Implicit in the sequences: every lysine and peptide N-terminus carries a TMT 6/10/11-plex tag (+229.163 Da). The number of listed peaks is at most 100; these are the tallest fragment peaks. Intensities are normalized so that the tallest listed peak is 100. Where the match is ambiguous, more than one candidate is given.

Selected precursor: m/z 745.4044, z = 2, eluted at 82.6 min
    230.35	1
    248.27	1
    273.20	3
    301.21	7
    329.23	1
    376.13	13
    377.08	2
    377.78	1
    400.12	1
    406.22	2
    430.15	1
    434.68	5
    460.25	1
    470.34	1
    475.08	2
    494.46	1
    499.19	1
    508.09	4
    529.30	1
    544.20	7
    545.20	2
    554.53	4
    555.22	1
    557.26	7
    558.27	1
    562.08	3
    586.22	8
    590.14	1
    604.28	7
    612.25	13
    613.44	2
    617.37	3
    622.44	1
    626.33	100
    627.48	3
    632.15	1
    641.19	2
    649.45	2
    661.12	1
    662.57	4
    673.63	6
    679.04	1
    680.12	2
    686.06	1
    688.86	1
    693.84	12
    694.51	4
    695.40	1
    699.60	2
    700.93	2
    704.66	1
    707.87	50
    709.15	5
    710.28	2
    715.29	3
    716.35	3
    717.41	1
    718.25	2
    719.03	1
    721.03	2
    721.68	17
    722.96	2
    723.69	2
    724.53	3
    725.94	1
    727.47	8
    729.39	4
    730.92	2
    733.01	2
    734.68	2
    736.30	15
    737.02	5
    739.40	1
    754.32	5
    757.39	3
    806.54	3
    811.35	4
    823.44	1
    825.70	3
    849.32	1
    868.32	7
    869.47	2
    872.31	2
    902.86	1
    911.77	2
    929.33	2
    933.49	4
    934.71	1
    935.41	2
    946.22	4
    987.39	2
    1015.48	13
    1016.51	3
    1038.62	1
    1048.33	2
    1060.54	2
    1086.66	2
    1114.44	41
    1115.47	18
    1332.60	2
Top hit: SINPLGGFVHYG 99%
PTMs: only the fixed ones; Molecular formula: C67[13C]4H105N16[15N]O18; Bond coverage: 9 of 11; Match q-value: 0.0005; Protein match: Large ribosomal subunit protein uL3 (RPL3, P39023); Precursor neutral mass: 1488.794 Da; Residues whose order the peaks leave open: S1-N3
Fragment assignments: 376.13 y3, 377.08 y3 iso1, 475.08 y4, 544.20 b3, 545.20 b3 iso1, 604.28 y5-18, 626.33 b10(2+), 641.19 b4, 707.87 b11(2+), 718.25 y7-18, 754.32 b5, 811.35 b6, 868.32 b7, 869.47 b7 iso1, 946.22 y9, 1015.48 b8, 1016.51 b8 iso1, 1114.44 b9, 1115.47 b9 iso1

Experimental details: Sampled organism(s): Homo sapiens. Sample conditions: strain: WM3918; material: melanoma cells; genotype: CRKL overexpression; extract: anti-V5 immunoprecipitation; multiplexed groups: V5-tagged CRKL bait (6 replicates) and untagged CRKL control (5 replicates). Proteolytic enzyme: trypsin. The spectra come from Orbitrap Fusion Lumos, and fragmentation was by CID. Fragments were measured at unit resolution, so match them within 0.5 m/z.